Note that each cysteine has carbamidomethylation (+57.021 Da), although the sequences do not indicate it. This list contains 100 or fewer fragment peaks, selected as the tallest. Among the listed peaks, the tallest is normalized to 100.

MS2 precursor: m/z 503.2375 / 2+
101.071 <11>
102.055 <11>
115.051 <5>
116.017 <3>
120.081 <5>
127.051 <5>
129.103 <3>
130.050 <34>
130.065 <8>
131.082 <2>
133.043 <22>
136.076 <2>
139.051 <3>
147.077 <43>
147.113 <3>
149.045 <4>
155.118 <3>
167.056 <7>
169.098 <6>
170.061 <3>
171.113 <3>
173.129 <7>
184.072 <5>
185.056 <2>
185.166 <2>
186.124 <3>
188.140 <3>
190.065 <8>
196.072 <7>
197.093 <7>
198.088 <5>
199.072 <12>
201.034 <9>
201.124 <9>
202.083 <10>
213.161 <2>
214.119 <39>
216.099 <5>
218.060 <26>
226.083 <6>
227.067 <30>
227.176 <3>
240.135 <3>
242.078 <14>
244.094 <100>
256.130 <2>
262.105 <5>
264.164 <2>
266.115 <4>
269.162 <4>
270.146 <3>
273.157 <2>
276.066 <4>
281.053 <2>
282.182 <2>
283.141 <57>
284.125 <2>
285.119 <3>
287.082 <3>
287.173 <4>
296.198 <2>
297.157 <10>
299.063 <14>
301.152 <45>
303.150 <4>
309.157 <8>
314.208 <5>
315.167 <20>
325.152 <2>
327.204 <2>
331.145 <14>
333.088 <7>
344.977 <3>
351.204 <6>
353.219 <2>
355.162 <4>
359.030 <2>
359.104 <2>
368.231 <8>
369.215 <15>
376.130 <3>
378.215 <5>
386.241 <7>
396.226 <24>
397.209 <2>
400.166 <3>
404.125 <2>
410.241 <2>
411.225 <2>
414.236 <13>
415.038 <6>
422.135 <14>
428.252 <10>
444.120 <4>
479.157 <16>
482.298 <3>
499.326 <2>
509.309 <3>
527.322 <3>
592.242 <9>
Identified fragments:
imm Q: 101.071
y1-NH3: 130.050
imm C(cam): 133.043
y1: 147.077
internal LG: 171.113
internal SI-CO: 173.129
internal NS-H2O: 184.072
a2: 186.124
internal GC-CO: 190.065
b2-NH3: 197.093
internal SI: 201.124
internal NS: 202.083
b2: 214.119
internal GC: 218.060
internal IL: 227.176
y2-H2O: 244.094
y2: 262.105
a3: 273.157
internal CS[+27.9949]: 276.066
b3-H2O: 283.141
b3-NH3: 284.125
internal SIL-H2O: 296.198
internal NSI-H2O: 297.157
b3: 301.152
internal SIL: 314.208
internal NSI: 315.167
internal LGC: 331.145
internal GCS[+27.9949]: 333.088
a4: 386.241
b4-H2O: 396.226
b4-NH3: 397.209
y3-H2O: 404.125
b4: 414.236
y3: 422.135
internal NSIL: 428.252
y4: 479.157
a5: 499.326
b5-H2O: 509.309
b5: 527.322
y5: 592.242
What it could be:
1. VNSILGCS[+27.9949]Q, probable
Modifications: formylation on S8; Elemental formula: C40H68N12O16S; Error: +0.7 ppm; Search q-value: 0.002; Neutral mass: 1004.460 Da; Residues the ladder does not order: V1-N2

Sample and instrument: Species sampled: Mus musculus. Recorded for this sample: material: blood plasma. Protease for the digest: trypsin. Dissociation method: HCD.